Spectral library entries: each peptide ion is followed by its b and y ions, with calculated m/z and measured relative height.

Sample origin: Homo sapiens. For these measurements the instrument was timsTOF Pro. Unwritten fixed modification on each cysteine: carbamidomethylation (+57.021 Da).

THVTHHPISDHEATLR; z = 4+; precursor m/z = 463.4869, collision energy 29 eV
(239.114,4660)[b_2] (288.203,5488)[y_2] (338.182,5864)[b_3] (363.698,6240)[y_6++] (389.251,4284)[y_3] (405.704,6464)[b_7++]
(421.212,4736)[y_7++] (439.230,2932)[b_4] (460.288,9999)[y_4] (462.246,5712)[b_8++] (464.728,5039)[y_8++] (521.270,4060)[y_9++]
(569.796,7294)[y_10++] (576.289,2106)[b_5] (589.330,6166)[y_5] (726.389,7817)[y_6] (841.416,1804)[y_7] (928.448,4587)[y_8]
(1041.532,3908)[y_9] (1138.585,4211)[y_10]

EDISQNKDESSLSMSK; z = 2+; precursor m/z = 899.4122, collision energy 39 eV
(452.217,6415)[y_4] (565.301,6225)[y_5] (687.294,7734)[b_6] (739.365,8300)[y_7] (815.389,1887)[b_7] (930.416,6039)[b_8]
(983.435,4340)[y_9] (1146.491,9999)[b_10] (1440.663,2264)[y_13]

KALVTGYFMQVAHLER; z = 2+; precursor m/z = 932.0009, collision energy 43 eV
(313.223,3708)[b_3] (412.292,5956)[b_4] (417.246,9999)[y_3] (513.340,2697)[b_5] (554.305,5507)[y_4] (570.361,7641)[b_6]
(625.342,5283)[y_5] (724.410,4719)[y_6] (733.424,3147)[b_7] (852.469,7192)[y_7] (983.509,6518)[y_8] (1011.533,4494)[b_9]
(1130.578,6630)[y_9] (1139.592,2810)[b_10] (1238.660,7416)[b_11] (1350.662,4831)[y_11] (1451.710,6406)[y_12]

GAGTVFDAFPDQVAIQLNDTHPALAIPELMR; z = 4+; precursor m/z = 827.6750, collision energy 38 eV
(306.159,5541)[y_2] (323.173,4819)[y_5++] (386.203,5034)[b_5] (419.243,1511)[y_3] (533.272,3237)[b_6] (548.286,3093)[y_4]
(555.821,2949)[y_10++] (624.350,2878)[y_11++] (645.339,7768)[y_5] (648.299,2302)[b_7] (719.336,3525)[b_8] (732.387,1942)[y_13++]
(758.423,4389)[y_6] (789.409,9999)[y_14++] (829.460,1007)[y_7] (845.951,8705)[y_15++] (866.404,3022)[b_9] (909.980,4172)[y_16++]
(963.457,2517)[b_10] (966.522,3310)[y_17++] (1002.041,4748)[y_18++] (1013.581,1655)[y_9] (1051.575,3669)[y_19++] (1078.484,1439)[b_11]
(1110.634,1870)[y_10] (1206.543,1655)[b_12] (1247.693,863)[y_11]

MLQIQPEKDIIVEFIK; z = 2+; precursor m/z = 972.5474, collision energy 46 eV
(245.132,3779)[b_2] (373.190,6454)[b_3] (407.265,7480)[y_3] (486.274,3227)[b_4] (536.308,3623)[y_4] (614.333,9999)[b_5]
(635.376,4253)[y_5] (748.460,1732)[y_6] (840.428,4172)[b_7] (861.544,5039)[y_7] (976.571,3386)[y_8] (1104.666,1889)[y_9]
(1196.634,866)[b_10] (1309.718,4016)[b_11] (1330.762,1654)[y_11] (1458.820,4331)[y_12] (1571.904,3308)[y_13]

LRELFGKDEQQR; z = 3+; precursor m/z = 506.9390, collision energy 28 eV
(303.178,5712)[y_2] (399.235,5610)[b_3] (431.236,2959)[y_3] (512.319,4184)[b_4] (560.279,5815)[y_4] (659.388,3571)[b_5]
(675.306,9999)[y_5] (703.363,5917)[y_11++] (716.409,9081)[b_6] (860.422,4592)[y_7] (959.531,3774)[b_8] (1088.573,5307)[b_9]

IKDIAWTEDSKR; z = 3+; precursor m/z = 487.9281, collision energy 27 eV
(242.186,1537)[b_2] (253.140,963)[y_4++] (303.214,826)[y_2] (317.661,1055)[y_5++] (357.213,2202)[b_3] (368.185,1605)[y_6++]
(390.246,3095)[y_3] (414.734,1216)[b_7++] (461.225,1903)[y_7++] (470.297,826)[b_4] (496.743,1628)[y_8++] (505.273,6171)[y_4]
(541.334,1238)[b_5] (553.285,2568)[y_9++] (610.799,3715)[y_10++] (634.315,7914)[y_5] (674.846,4472)[y_11++] (727.414,1124)[b_6]
(735.363,9999)[y_6] (828.461,1078)[b_7] (921.442,2339)[y_7] (992.480,3120)[y_8] (1105.564,1376)[y_9] (1220.591,963)[y_10]

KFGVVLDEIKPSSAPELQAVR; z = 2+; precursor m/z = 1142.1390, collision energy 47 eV
(531.329,1326)[b_5] (586.367,2651)[y_5] (644.413,1445)[b_6] (759.440,4699)[b_7] (812.462,5663)[y_7] (888.483,5541)[b_8]
(1129.662,9999)[b_10] (1154.616,2890)[y_11] (1400.778,1205)[b_13] (1524.838,1566)[y_14]

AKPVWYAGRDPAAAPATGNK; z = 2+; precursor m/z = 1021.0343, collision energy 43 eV
(261.156,4152)[y_2] (318.177,8769)[y_3] (419.225,4460)[y_4] (490.262,3845)[y_5] (587.315,9999)[y_6] (658.352,3230)[y_7]
(745.403,6616)[b_6] (816.440,5844)[b_7] (897.479,9228)[y_10] (1012.506,4152)[y_11] (1144.590,7382)[b_10] (1383.717,1538)[b_13]

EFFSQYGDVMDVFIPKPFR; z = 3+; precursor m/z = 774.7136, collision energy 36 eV
(277.118,2605)[b_2] (322.187,1811)[y_2] (322.698,4301)[y_5++] (379.240,1472)[y_6++] (419.240,6982)[y_3] (424.187,1660)[b_3]
(502.308,2793)[y_8++] (511.219,2678)[b_4] (547.335,1510)[y_4] (559.821,1660)[y_9++] (625.342,3244)[y_10++] (639.277,1094)[b_5]
(644.388,9999)[y_5] (674.876,1698)[y_11++] (732.389,2566)[y_12++] (757.472,3169)[y_6] (760.900,4150)[y_13++] (802.341,453)[b_6]
(842.432,2378)[y_14++] (904.540,1961)[y_7] (906.461,1887)[y_15++] (949.977,2340)[y_16++] (952.450,1698)[b_16++] (1003.609,792)[y_8]
(1023.511,2981)[y_17++] (1118.636,415)[y_9] (1249.676,377)[y_10] (1348.745,792)[y_11] (1463.771,2037)[y_12]

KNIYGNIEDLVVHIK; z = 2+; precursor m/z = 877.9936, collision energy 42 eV
(356.229,3940)[b_3] (397.256,8031)[y_3] (496.324,6967)[y_4] (519.293,4394)[b_4] (595.393,1515)[y_5] (690.357,3635)[b_6]
(708.477,3029)[y_6] (803.441,6967)[b_7] (952.546,1666)[y_8] (1047.510,9999)[b_9] (1236.695,3635)[y_11] (1259.663,3940)[b_11]
(1358.731,1515)[b_12]

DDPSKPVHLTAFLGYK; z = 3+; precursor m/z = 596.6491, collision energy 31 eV
(231.061,3435)[b_2] (310.176,3205)[y_2] (367.198,3589)[y_3] (415.146,2824)[b_4] (438.714,9999)[b_8++] (480.282,6562)[y_4]
(495.256,1985)[b_9++] (525.293,7631)[y_9++] (543.241,2137)[b_5] (581.299,5419)[b_11++] (623.353,8398)[y_11++] (627.350,5341)[y_5]
(640.294,3435)[b_6] (687.401,5039)[y_12++] (698.387,5571)[y_6] (711.375,2290)[b_13++] (730.917,9081)[y_13++] (739.362,7099)[b_7]
(739.886,4045)[b_14++] (779.443,3740)[y_14++] (799.435,7021)[y_7] (821.417,1680)[b_15++] (876.421,4426)[b_8] (912.519,3510)[y_8]
(1049.578,1145)[y_9] (1148.646,3054)[y_10]